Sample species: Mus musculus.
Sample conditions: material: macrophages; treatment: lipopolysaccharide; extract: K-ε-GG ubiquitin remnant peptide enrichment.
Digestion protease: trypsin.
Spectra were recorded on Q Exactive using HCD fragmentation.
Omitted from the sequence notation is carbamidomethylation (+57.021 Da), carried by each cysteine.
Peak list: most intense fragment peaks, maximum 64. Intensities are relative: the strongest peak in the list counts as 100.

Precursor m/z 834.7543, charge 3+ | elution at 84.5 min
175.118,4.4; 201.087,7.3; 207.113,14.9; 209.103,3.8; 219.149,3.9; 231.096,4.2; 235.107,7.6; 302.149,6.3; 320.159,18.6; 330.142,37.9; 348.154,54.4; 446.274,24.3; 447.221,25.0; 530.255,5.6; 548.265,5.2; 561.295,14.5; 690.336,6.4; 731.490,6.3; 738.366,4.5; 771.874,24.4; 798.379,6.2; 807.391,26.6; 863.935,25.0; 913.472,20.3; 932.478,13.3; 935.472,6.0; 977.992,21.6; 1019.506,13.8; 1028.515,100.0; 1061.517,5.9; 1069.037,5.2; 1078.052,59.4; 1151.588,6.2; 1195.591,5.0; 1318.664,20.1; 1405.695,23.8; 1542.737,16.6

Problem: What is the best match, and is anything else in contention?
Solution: [Acetyl]-ASFVTEVLAHSGSLEK[GG]EDLGTR (99%)

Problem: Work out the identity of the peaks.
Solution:
1028.515,y_18++
1078.052,y_19++
348.154,b_3
330.142,b_3-H2O
807.391,y_14++
863.935,y_15++
447.221,b_4
771.874,y_13++
446.274,y_4
1405.695,y_12
977.992,y_17++
913.472,y_16++
1318.664,y_11
320.159,a_3
1542.737,y_13
207.113,internal-SF-CO
561.295,y_5
1019.506,y_18-H2O++
932.478,y_7
235.107,internal-SF
201.087,b_2
690.336,y_6
1151.588,y_20++
798.379,y_14-H2O++
1061.517,y_8
530.255,b_5-H2O
548.265,b_5
1069.037,y_19-H2O++
175.118,y_1
231.096,internal-TE
209.103,internal-AH

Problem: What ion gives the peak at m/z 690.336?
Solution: It is y_6 at m/z 690.336: the last 6 residues (EDLGTR), charge 1+.

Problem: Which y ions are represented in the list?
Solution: y1, y4, y5, y6, y7, y8, y11, y12, y13, y14, y15, y16, y17, y18, y19 and y20.

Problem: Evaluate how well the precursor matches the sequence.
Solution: The mass error is +0.5 ppm, as the calculated m/z is 834.7539.